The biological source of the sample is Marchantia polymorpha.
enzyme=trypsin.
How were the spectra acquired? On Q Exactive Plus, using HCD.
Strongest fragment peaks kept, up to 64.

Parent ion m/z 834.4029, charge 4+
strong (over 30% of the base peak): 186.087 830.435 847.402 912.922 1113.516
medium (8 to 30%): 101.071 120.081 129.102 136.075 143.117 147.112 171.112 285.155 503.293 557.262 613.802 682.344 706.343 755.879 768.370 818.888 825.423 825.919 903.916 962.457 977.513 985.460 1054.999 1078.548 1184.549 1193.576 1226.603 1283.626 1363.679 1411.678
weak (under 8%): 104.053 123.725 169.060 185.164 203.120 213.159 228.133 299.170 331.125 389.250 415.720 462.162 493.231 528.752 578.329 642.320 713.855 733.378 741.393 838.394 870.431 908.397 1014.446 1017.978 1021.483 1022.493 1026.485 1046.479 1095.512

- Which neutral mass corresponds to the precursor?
  That works out to 3333.582 Da: (m/z − 1.00728) × 4.

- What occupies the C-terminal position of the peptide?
  That is lysine (K).

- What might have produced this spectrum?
  - VLVHEYEDAGIGQVMGTGDGIDTFPTENGGKK, 99%

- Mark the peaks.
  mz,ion
101.071,imm Q
104.053,imm M
120.081,imm F
129.102,y1-H2O
136.075,imm Y
143.117,GI-CO internal
147.112,y1
171.112,GI internal
185.164,a2
186.087,GQ internal
213.159,b2
228.133,QV internal
285.155,GQV internal
299.170,IGQ internal
331.125,GTGD internal
389.250,y4
415.720,y8 2+
493.231,b8 2+
503.293,y5
528.752,b9 2+
557.262,b10 2+
578.329,b5
613.802,b11 2+
642.320,b12 2+
682.344,y13 2+
706.343,b13 2+
733.378,y7
741.393,b6
755.879,b14 2+
768.370,y15 2+
818.888,y16 2+
830.435,y8
838.394,y17-H2O 2+
847.402,y17 2+
870.431,b7
903.916,y18-H2O 2+
912.922,y18 2+
962.457,y19 2+
985.460,b8
1017.978,y20-NH3 2+
1026.485,y20 2+
1046.479,y21-NH3 2+
1054.999,y21 2+
1078.548,y10
1095.512,b10-H2O
1113.516,b10
1193.576,y11
1226.603,b11
1283.626,b12
1363.679,y13
1411.678,b13

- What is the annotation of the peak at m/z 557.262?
  m/z 557.262 represents b10 2+, namely the first 10 residues (VLVHEYEDAG), charge 2+.